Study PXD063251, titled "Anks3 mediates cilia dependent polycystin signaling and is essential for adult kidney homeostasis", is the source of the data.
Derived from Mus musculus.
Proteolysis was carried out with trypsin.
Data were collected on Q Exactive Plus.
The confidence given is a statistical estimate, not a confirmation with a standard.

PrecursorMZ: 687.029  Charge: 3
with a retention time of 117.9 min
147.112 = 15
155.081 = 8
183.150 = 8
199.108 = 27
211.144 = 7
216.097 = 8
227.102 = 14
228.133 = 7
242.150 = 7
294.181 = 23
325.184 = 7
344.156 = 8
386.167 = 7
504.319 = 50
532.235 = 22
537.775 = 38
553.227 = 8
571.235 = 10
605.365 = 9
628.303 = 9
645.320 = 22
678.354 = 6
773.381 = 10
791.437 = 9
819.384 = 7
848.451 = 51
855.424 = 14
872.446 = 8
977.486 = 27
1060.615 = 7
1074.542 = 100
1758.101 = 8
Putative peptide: STNTQIQVLPEGGETPIFK, 99%
PTMs: none
Formula: C91H147N23O31
Calculated monoisotopic mass: 2058.0633 Da
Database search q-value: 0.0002
Organism: Mus musculus
Cleavage: one end was not made by the enzyme
Order taken from the database: S1-Q5, G13-E14, P16-I17
Annotation:
147.112 = 15 y1
155.081 = 8 n/a
183.150 = 8 LP-CO internal
199.108 = 27 TP internal
211.144 = 7 LP internal
216.097 = 8 TN internal
227.102 = 14 PE internal
228.133 = 7 QV internal
242.150 = 7 QI internal
294.181 = 23 y2
325.184 = 7 n/a
344.156 = 8 NTQ internal
386.167 = 7 b4-H2O
504.319 = 50 y4
532.235 = 22 b5
537.775 = 38 y10 2+
553.227 = 8 n/a
571.235 = 10 PEGGET internal
605.365 = 9 y5
628.303 = 9 b6-NH3
645.320 = 22 b6
678.354 = 6 n/a
773.381 = 10 b7
791.437 = 9 y7
819.384 = 7 n/a
848.451 = 51 y8
855.424 = 14 b8-NH3
872.446 = 8 b8
977.486 = 27 y9
1060.615 = 7 n/a
1074.542 = 100 y10
1758.101 = 8 n/a